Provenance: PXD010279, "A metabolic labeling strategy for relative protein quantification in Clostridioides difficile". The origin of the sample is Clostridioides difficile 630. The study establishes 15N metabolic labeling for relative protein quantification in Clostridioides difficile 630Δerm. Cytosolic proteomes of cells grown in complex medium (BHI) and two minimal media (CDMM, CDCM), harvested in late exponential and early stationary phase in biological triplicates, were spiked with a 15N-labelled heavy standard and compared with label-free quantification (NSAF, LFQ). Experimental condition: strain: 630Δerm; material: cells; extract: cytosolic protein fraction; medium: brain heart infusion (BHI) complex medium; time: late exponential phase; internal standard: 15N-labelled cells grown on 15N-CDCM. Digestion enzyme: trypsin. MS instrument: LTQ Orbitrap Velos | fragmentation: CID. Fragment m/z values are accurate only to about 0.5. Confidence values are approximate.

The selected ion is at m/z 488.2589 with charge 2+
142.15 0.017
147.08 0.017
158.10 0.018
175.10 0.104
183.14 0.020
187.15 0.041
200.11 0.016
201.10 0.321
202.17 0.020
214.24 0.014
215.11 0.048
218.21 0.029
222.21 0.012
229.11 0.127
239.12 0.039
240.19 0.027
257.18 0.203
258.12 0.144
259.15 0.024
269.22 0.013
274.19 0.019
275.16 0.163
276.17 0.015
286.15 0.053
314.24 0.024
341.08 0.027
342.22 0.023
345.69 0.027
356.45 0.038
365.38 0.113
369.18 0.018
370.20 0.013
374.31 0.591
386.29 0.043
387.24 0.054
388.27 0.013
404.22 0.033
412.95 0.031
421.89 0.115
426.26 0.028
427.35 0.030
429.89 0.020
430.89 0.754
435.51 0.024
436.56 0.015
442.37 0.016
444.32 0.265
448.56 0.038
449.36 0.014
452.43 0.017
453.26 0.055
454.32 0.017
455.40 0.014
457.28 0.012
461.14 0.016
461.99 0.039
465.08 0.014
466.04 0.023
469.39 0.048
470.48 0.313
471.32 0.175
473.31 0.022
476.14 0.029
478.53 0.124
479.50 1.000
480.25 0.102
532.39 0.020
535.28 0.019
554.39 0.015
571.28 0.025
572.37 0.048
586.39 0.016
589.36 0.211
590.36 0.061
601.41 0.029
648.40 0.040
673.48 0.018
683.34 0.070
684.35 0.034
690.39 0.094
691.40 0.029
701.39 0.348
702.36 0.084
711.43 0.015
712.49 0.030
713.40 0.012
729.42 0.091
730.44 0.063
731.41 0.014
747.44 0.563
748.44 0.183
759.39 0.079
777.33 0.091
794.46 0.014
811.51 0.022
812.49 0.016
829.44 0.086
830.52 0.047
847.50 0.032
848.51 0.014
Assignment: DLGTGKEQK
Assignment confidence: 99%
Mods: none
Elemental formula: C40H70N12O16
Precursor error: -0.0 ppm
Cleavages seen: 8 of 8
Protein's organism: Clostridioides difficile
Precursor neutral mass: 974.503 Da
Matched peaks: 201.10: a2, 229.11: b2, 257.18: y2-H2O, 275.16: y2, 286.15: b3, 345.69: y6++, 365.38: y7-H2O++, 374.31: y7++, 386.29: y3-H2O, 404.22: y3, 421.89: y8-H2O++, 426.26: b5-H2O, 430.89: y8++, 444.32: b5, 479.50: prec-H2O++, 571.28: y5-H2O, 589.36: y5, 590.36: y5 isotope, 683.34: b7-H2O, 690.39: y6, 691.40: y6 isotope, 701.39: b7, 702.36: b7 isotope, 729.42: y7-H2O, 747.44: y7, 748.44: y7 isotope, 811.51: b8-H2O, 829.44: b8, 830.52: b8 isotope